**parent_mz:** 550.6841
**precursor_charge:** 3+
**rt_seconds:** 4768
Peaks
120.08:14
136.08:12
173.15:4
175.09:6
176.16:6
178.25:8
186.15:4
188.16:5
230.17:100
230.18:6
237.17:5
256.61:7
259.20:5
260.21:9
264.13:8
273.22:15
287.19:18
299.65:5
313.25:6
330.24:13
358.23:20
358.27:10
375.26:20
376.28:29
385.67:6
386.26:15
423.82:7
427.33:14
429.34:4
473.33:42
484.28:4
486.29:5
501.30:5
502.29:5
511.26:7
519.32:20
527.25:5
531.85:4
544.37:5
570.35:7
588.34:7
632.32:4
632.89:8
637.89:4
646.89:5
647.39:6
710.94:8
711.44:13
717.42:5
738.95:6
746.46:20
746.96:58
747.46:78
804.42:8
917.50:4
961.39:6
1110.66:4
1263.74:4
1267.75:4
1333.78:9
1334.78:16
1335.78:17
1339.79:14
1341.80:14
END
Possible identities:
  [TMT6plex]-GVW[Oxidation]SELK[TMT6plex]K[TMT6plex] | 0.40
Marked peaks: 230.17 -> intact tag; 259.20 -> a1; 287.19 -> b1; 358.27 -> a2; 376.28 -> y1; 386.26 -> b2; 423.82 -> y3 2+; 531.85 -> y5 2+; 588.34 -> b3; 632.89 -> y6 2+; 637.89 -> b7 2+; 804.42 -> b5; 917.50 -> b6

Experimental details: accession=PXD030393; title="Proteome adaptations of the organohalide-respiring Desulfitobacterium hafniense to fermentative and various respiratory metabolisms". organism=Desulfitobacterium hafniense DCB-2. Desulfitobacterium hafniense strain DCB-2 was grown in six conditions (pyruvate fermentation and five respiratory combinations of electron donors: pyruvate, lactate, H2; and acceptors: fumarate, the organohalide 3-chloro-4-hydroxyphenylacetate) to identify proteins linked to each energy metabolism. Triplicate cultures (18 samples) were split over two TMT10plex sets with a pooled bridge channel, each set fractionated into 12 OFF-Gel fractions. Sample conditions: strain: DCB-2; material: cells; extract: OFF-Gel peptide fraction; fraction: 11. Proteins were digested with trypsin. The peptide ions were fragmented by HCD; the mass spectrometer was Orbitrap Fusion Lumos.